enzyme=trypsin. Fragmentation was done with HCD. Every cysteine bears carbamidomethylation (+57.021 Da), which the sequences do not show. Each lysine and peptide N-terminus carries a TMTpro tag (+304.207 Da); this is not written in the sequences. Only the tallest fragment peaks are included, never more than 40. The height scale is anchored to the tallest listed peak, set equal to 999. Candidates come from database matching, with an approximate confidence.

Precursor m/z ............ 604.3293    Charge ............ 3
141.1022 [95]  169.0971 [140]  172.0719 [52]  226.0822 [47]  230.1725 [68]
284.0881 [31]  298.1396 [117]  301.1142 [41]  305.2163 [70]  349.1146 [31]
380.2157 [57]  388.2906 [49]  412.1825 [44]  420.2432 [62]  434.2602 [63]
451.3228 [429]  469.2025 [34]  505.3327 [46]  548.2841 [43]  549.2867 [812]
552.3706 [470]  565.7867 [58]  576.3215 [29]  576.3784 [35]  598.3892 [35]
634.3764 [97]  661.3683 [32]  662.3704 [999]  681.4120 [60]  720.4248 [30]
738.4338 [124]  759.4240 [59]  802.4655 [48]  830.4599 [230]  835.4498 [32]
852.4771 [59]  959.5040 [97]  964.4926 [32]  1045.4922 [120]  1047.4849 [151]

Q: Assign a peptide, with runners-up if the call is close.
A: EDLPAENGETK
Probability: 0.99

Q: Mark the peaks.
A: 451.32 = y1; 552.37 = y2; 681.41 = y3; 738.43 = y4; 852.48 = y5; 434.26 = b1; 549.29 = b2; 662.37 = b3; 759.42 = b4; 830.46 = b5; 959.50 = b6; 720.42 = y4-H2O; 835.45 = y5-NH3; 964.49 = y6-NH3; 634.38 = a3; 802.47 = a5; 141.10 = int. PA-CO; 169.10 = int. PA; 172.07 = int. NG; 298.14 = int. PAE; 301.11 = int. ENG; 412.18 = int. PAEN; 469.20 = int. PAENG; 305.22 = tag ion

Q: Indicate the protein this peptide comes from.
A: Non-histone chromosomal protein HMG-14 (HMGN1, P05114), residues 72 to 82.

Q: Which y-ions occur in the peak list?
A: y1, y2, y3, y4 and y5.

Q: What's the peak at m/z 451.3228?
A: At m/z 451.3228: y1, corresponding to the last residue (K), charge 1+.